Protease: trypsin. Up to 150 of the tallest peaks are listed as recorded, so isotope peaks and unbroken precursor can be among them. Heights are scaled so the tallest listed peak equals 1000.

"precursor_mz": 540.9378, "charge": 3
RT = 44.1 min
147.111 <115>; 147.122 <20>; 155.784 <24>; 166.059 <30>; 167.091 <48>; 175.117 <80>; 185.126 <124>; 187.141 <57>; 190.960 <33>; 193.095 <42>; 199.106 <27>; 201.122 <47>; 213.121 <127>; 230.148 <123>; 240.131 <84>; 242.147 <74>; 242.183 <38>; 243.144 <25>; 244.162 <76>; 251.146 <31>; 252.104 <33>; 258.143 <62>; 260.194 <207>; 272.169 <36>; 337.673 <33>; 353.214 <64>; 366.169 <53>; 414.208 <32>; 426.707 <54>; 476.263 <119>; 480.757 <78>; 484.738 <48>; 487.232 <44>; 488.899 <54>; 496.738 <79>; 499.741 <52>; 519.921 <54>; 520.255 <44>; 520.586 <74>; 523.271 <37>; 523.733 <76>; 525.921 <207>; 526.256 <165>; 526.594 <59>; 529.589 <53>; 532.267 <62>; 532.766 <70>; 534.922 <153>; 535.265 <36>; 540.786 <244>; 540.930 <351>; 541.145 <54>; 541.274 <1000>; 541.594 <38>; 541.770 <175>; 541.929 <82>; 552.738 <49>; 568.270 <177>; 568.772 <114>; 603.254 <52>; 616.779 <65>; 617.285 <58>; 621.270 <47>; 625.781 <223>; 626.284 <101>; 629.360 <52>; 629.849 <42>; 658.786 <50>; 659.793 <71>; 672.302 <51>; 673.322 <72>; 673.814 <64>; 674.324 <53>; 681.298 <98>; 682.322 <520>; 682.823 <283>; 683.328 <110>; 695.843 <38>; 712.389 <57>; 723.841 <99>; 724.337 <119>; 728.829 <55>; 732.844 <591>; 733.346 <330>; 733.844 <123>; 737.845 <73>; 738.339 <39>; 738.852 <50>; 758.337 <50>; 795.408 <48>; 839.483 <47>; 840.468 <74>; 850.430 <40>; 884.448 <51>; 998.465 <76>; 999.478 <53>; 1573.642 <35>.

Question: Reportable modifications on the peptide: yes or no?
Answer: Yes. The peptide carries the following: carbamidomethylation on the N-terminus.

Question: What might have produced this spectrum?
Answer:
* [+57.0215]-VTLDHNGDHVSELK [85%]
* anything else [15%]

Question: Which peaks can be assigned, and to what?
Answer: 147.111: y(1), 230.148: a(2), 240.131: b(2)-H2O, 242.183: y(2)-H2O, 252.104: internal HN, 258.143: b(2), 260.194: y(2), 353.214: b(3)-H2O, 366.169: internal LDH, 414.208: y(7)^2, 476.263: y(4), 488.899: y(13)^3, 499.741: y(9)^2, 523.733: b(9)^2, 534.922: p-H2O^3, 535.265: p-NH3^3, 540.930: p^3, 568.270: y(10)^2, 568.772: y(10)^2 M+1, 616.779: b(11)^2, 617.285: b(11)^2 M+1, 625.781: y(11)^2, 626.284: y(11)^2 M+1, 672.302: b(12)-H2O^2, 673.322: y(12)-H2O^2, 673.814: y(12)-NH3^2, 681.298: b(12)^2, 682.322: y(12)^2, 682.823: y(12)^2 M+1, 683.328: y(12)^2 M+2, 712.389: y(6), 723.841: y(13)-H2O^2, 724.337: y(13)-NH3^2, 728.829: b(13)-H2O^2, 732.844: y(13)^2, 733.346: y(13)^2 M+1, 733.844: y(13)^2 M+2, 737.845: b(13)^2, 884.448: y(8), 998.465: y(9)